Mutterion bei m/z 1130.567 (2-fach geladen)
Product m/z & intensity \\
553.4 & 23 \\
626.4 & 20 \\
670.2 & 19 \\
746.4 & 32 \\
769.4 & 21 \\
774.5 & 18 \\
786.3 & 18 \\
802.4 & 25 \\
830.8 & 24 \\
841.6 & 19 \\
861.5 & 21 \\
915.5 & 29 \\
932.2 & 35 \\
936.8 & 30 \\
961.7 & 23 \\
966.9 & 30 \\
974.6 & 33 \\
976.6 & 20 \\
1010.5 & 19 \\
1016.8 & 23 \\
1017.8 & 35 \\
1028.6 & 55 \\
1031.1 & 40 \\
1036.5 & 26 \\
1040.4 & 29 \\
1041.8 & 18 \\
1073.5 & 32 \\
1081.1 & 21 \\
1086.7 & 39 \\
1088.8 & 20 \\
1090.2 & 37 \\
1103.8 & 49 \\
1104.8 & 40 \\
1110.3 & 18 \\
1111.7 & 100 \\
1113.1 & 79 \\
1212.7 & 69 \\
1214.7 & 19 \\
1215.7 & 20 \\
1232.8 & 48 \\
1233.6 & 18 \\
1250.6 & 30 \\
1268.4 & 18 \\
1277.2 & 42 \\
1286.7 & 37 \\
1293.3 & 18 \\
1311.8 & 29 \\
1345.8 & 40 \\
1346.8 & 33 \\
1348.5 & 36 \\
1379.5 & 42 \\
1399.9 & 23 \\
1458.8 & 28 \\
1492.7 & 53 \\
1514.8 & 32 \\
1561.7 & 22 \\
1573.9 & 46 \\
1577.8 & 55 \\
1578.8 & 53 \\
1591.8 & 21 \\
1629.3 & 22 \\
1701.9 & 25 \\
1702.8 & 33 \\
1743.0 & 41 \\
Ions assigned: 746.4 = y6; 861.5 = y7; 974.6 = y8; 1103.8 = y9; 1232.8 = y10; 1345.8 = y11; 1458.8 = y12; 1573.9 = y13; 1701.9 = y14; 802.4 = b8; 915.5 = b9; 1028.6 = b10; 1286.7 = b12; 1399.9 = b13; 1514.8 = b14; 1743.0 = b16; 1214.7 = y10-18; 1215.7 = y10-17; 774.5 = a8; 936.8 = y16^2 or b17^2; 1104.8 = y9 isotope; 1233.6 = y10 isotope; 1346.8 = y11 isotope
Sequences that fit: {"MGAEGIKDLLEEIDLDEELK": 0.99}
Modifications: none
Formula: C97H162N22O37S
Measured neutral mass: 2259.119 Da

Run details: The sample was sourced from Staphylococcus aureus subsp. aureus str. Newman. Proteolytic enzyme: trypsin. MS2 fragmentation method: CID. MS2 resolution: low (0.5 m/z tolerance).